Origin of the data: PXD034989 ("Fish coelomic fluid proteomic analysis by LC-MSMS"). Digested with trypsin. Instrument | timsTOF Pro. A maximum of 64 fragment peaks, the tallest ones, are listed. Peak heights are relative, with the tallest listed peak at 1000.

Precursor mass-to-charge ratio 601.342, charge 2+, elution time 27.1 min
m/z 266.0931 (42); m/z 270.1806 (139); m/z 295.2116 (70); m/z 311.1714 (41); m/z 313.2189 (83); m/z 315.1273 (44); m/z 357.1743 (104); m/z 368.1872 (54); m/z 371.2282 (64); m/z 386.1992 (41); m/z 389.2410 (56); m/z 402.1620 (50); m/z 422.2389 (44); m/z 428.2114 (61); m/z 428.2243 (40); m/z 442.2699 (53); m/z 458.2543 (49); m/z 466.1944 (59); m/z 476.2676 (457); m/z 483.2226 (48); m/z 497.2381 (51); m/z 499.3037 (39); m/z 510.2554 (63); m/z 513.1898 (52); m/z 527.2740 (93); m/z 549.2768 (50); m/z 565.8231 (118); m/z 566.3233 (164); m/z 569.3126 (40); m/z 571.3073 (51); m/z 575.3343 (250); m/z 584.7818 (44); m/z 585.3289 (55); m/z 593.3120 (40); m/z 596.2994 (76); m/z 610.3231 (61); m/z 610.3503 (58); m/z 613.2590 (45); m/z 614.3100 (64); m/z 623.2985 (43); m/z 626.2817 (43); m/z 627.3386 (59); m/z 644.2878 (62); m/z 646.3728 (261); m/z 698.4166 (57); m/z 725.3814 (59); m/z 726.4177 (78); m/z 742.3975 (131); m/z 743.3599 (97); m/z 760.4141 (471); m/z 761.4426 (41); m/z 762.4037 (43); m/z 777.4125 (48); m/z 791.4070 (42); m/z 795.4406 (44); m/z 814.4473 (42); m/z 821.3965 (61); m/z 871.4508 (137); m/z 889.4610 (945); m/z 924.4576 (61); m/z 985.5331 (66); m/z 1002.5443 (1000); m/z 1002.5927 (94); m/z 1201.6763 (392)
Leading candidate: AKLENAVSELK, 50%; or AKIENAVSELK, 50%
The sequence fits with Ile and with Leu.
Observed mass: 1200.669 Da
Fragment assignments for the first candidate:
389.2410 → y3
476.2676 → y4
575.3343 → y5
646.3728 → y6
760.4141 → y7
889.4610 → y8
1002.5443 → y9
565.8231 → y10++
313.2189 → b3
442.2699 → b4
627.3386 → b6
726.4177 → b7
371.2282 → y3-H2O
458.2543 → y4-H2O
742.3975 → y7-H2O
871.4508 → y8-H2O
985.5331 → y9-NH3
295.2116 → b3-H2O
610.3231 → b6-NH3
795.4406 → b8-H2O
698.4166 → a7
1201.6763 → precursor
315.1273 → internal ENA
357.1743 → internal LEN
428.2114 → internal LENA
566.3233 → y10++ M+1